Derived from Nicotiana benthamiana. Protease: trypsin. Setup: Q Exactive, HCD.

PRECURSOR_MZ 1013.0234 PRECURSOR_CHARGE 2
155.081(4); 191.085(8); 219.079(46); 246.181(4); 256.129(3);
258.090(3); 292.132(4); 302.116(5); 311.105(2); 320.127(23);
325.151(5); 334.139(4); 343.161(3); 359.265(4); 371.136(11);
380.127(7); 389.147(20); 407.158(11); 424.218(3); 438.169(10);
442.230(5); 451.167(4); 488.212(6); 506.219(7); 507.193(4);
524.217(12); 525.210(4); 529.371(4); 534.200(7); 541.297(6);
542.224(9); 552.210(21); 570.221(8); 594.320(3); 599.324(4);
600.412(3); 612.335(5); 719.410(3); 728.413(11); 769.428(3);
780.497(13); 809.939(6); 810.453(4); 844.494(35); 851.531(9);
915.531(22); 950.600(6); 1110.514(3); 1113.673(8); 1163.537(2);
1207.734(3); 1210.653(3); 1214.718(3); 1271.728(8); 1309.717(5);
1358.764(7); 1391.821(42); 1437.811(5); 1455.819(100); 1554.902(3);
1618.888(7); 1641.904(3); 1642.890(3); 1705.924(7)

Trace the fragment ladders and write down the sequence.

Precursor record: m/z 1013.0234 | charge 2+ | neutral mass 2024.032 Da.

Starting from water plus a proton (19.018), the y series reads from the C-terminus:
y2 246.181: +227.163 = possibly K + V (order not shown)
y3 359.265: +113.084 = L/I
y5 529.371: +170.106 = possibly A + V, or G + L/I (order not shown)
y6 600.412: +71.041 = A
y8 844.494: +244.082 = possibly D + E, or M(+15.99) + P (order not shown)
y9 915.531: +71.037 = A
y11 1113.673: +198.142 = a mass that would fit V + V
y12 1214.718: +101.045 = T
y13 1271.728: +57.010 = G
y14 1358.764: +87.036 = S
y15 1455.819: +97.055 = P
y16 1618.888: +163.069 = Y
y17 1705.924: +87.036 = S
Going from the last y ion to the whole peptide (MH+): 319.12 = a gap of unknown composition

The b series is read from the N-terminus and starts from a proton (1.007):
b2 219.079: +218.072 = possibly A + M(+15.99), or M + S (order not shown)
b3 320.127: +101.048 = T
b4 407.158: +87.031 = S
b5 570.221: +163.063 = Y
b 1110.514: +540.293 = a gap of unknown composition

Partial sequence: (218.072 Da)TSYPSGT(198.142 Da)A(244.082 Da)A(170.106 Da)L(227.163 Da). L is written for L/I.

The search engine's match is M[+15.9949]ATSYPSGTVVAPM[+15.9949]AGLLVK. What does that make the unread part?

Gap 218.072 -> M[+15.9949]A (218.073)
Gap 198.142 -> VV (198.137)
Gap 244.082 -> PM[+15.9949] (244.088)
Gap 170.106 -> GL (170.106)
Gap 227.163 -> VK (227.163)
Total: 2024.032 Da calculated, 2024.032 Da from the precursor.

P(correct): 0.99
Fragment matches: 155.081 = b2-CH4SO+, 191.085 = a2+, 219.079 = b2+, 246.181 = y2+, 256.129 = b3-CH4SO+, 292.132 = a3+, 302.116 = b3-H2O+, 320.127 = b3+, 343.161 = b4-CH4SO+, 359.265 = y3+, 389.147 = b4-H2O+, 407.158 = b4+, 442.230 = internal PSGTV, 529.371 = y5+, 541.297 = internal PSGTVV, 542.224 = a5+, 552.210 = b5-H2O+, 570.221 = b5+, 599.324 = internal PM[+15.9949]AGLL, 600.412 = y6+, 719.410 = y15-H2O++, 728.413 = y15++, 780.497 = y8-CH4SO+, 809.939 = y16++, 844.494 = y8+, 851.531 = y9-CH4SO+, 915.531 = y9+, 950.600 = y10-CH4SO+, 1110.514 = b11+, 1113.673 = y11+, 1163.537 = b12-H2O+, 1207.734 = y13-CH4SO+, 1214.718 = y12+, 1271.728 = y13+, 1358.764 = y14+, 1391.821 = y15-CH4SO+, 1437.811 = y15-H2O+, 1455.819 = y15+, 1618.888 = y16+, 1705.924 = y17+